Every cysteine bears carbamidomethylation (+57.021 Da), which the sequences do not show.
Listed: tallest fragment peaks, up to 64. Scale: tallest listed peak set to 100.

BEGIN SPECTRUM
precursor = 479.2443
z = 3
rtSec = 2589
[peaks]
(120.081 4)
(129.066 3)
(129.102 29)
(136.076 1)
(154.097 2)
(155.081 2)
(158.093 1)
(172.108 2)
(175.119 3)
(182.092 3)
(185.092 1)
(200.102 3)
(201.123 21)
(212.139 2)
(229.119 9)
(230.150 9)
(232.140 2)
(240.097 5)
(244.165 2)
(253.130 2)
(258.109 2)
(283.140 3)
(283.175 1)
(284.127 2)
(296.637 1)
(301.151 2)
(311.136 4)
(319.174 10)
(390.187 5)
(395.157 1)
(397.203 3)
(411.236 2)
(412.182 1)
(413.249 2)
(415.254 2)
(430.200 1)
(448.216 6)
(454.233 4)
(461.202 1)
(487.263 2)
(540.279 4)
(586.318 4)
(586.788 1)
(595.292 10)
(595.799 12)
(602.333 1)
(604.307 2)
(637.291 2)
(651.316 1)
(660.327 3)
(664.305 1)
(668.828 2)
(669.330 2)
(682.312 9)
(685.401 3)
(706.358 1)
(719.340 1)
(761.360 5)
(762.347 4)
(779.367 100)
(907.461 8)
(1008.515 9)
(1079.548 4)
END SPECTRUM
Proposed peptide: VEQATKPSFESGR, confident, 99%
Calculated monoisotopic mass: 1434.7103 Da
Observed mass: 1434.711 Da
Stretches of unproven order: none
Ion assignments: [(120.081, "imm. F"), (158.093, "y1-NH3"), (172.108, "internal QA-CO"), (175.119, "y1"), (185.092, "internal PS"), (200.102, "internal QA"), (201.123, "a2"), (212.139, "internal TK-H2O"), (229.119, "b2"), (230.150, "internal TK"), (232.140, "y2"), (240.097, "internal EQ-H2O"), (258.109, "internal EQ"), (283.140, "internal QAT-H2O"), (301.151, "internal QAT"), (319.174, "y3"), (390.187, "y7++"), (430.200, "y4-H2O"), (448.216, "y4"), (454.233, "y8++"), (461.202, "internal PSFE"), (540.279, "y10++"), (595.292, "y5"), (595.799, "y11-NH3++"), (604.307, "y11++"), (664.305, "y6-H2O"), (668.828, "y12++"), (669.330, "y12++ M+1"), (682.312, "y6"), (761.360, "y7-H2O"), (762.347, "y7-NH3"), (779.367, "y7"), (907.461, "y8"), (1008.515, "y9"), (1079.548, "y10")]

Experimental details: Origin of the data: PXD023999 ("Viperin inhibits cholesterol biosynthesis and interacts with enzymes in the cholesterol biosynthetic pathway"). The sample analysed here came from Homo sapiens. Sample conditions: strain: HEK293T; material: cells; genotype: 3x-FLAG empty vector; treatment: anti-FLAG pull-down; extract: anti-FLAG immunoprecipitation. Peptides were generated by digestion with trypsin. These are HCD spectra acquired on Orbitrap Fusion.